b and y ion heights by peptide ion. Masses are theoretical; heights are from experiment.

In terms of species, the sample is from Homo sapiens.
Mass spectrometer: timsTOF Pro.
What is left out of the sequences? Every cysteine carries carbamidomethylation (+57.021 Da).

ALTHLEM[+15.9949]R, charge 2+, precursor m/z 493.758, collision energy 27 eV
{423.235, 45} b4
{451.197, 90} y3
{536.319, 73} b5
{665.362, 55} b6
{701.340, 100} y5
{802.388, 21} y6

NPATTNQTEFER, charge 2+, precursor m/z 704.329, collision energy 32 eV
{212.103, 37} b2
{283.140, 100} b3
{304.162, 60} y2
{384.188, 88} b4
{451.230, 51} y3
{580.273, 33} y4
{599.278, 49} b6
{681.320, 34} y5
{727.337, 66} b7
{809.379, 45} y6
{923.422, 86} y7
{957.427, 31} b9
{1024.469, 75} y8
{1125.517, 47} y9
{1196.554, 49} y10

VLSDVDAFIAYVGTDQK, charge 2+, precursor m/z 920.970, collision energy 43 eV
{275.171, 65} y2
{300.192, 26} b3
{390.198, 29} y3
{415.219, 100} b4
{491.246, 32} y4
{514.287, 40} b5
{548.267, 48} y5
{629.314, 28} b6
{647.336, 28} y6
{700.351, 36} b7
{810.399, 55} y7
{847.420, 29} b8
{881.436, 57} y8
{960.504, 21} b9
{994.520, 52} y9
{1031.541, 35} b10
{1141.589, 21} y10
{1194.604, 37} b11
{1212.626, 44} y11
{1327.653, 56} y12
{1426.721, 11} y13
{1628.780, 16} y15

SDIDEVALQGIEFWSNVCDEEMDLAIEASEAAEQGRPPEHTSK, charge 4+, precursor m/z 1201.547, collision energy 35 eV
{203.066, 100} b2
{659.288, 40} b6
{730.325, 45} b7
{971.468, 51} b9
{1028.490, 30} b10

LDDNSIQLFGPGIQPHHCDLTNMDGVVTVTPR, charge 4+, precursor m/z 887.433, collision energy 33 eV
{336.706, 37} y6^2
{373.219, 100} y3
{472.288, 21} y4
{545.220, 23} b5
{573.336, 19} y5
{658.304, 34} b6
{672.404, 28} y6
{786.363, 24} b7
{828.494, 3} y8
{943.521, 17} y9
{1145.557, 27} y20^2
{1257.611, 16} b12

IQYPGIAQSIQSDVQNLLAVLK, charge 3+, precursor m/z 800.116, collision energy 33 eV
{430.302, 49} y4
{543.386, 83} y5
{672.372, 74} b6
{743.409, 31} b7
{770.513, 17} y7
{863.989, 76} y16^2
{871.467, 44} b8
{898.572, 65} y8
{958.499, 52} b9
{997.640, 39} y9
{1071.583, 33} b10
{1079.099, 100} y20^2
{1112.667, 33} y10

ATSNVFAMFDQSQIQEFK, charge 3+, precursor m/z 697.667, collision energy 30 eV
{294.181, 64} y2
{374.167, 53} b4
{423.224, 42} y3
{473.235, 48} b5
{551.282, 72} y4
{620.304, 39} b6
{635.309, 53} y10^2
{664.366, 66} y5
{691.341, 16} b7
{700.829, 60} y11^2
{736.348, 96} y12^2
{792.425, 69} y6
{809.882, 100} y13^2
{822.381, 47} b8
{879.457, 64} y7
{969.450, 23} b9
{1007.516, 24} y8
{1122.543, 32} y9
{1269.611, 58} y10

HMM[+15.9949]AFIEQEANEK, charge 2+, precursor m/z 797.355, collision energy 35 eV
{390.198, 90} y3
{416.142, 57} b3
{461.235, 100} y4
{718.337, 48} y6
{747.332, 62} b6
{960.463, 41} y8
{1107.532, 67} y9
{1133.475, 46} b9
{1204.513, 49} b10
{1456.645, 17} y12

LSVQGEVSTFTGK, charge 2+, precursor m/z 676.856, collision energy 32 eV
{300.192, 22} b3
{305.182, 34} y3
{428.250, 58} b4
{452.250, 70} y4
{485.272, 24} b5
{553.298, 22} y5
{614.314, 25} b6
{640.330, 83} y6
{713.383, 14} b7
{739.398, 45} y7
{868.441, 37} y8
{925.463, 100} y9
{1048.531, 12} b10
{1053.521, 57} y10
{1152.589, 7} y11
{1206.600, 43} b12
{1239.622, 8} y12

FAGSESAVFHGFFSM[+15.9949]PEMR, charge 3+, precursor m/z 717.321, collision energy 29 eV
{276.134, 100} b3
{363.166, 47} b4
{517.241, 80} b10^2
{532.255, 39} y4
{545.751, 64} b11^2
{579.241, 30} b6
{650.278, 52} b7
{679.290, 37} y5
{701.308, 49} y11^2
{736.336, 47} b14^2
{749.346, 47} b8
{750.842, 6} y12^2
{766.322, 51} y6
{786.360, 51} y13^2
{829.876, 42} y14^2
{894.398, 74} y15^2
{913.391, 58} y7
{922.901, 75} b17^2
{937.914, 93} y16^2
{966.424, 84} y17^2
{1001.943, 37} y18^2
{1117.480, 67} y9

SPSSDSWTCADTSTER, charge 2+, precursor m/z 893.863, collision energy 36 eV
{474.183, 100} b5
{492.241, 93} y4
{561.215, 82} b6
{593.289, 51} y5
{708.316, 77} y6
{747.294, 65} b7
{939.384, 69} y8
{1040.431, 80} y9

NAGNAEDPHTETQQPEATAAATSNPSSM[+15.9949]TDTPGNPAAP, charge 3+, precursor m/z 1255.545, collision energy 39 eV
{355.198, 66} y4
{623.315, 52} y7
{672.258, 76} b7
{724.362, 47} y8
{747.316, 95} b14^2
{860.364, 51} b16^2
{895.882, 73} b17^2
{946.406, 55} b18^2
{981.925, 47} b19^2
{1052.962, 40} b21^2
{1147.002, 7} b23^2
{1204.023, 100} b24^2
{1237.508, 70} b12
{1261.536, 20} y13
{1358.589, 51} y14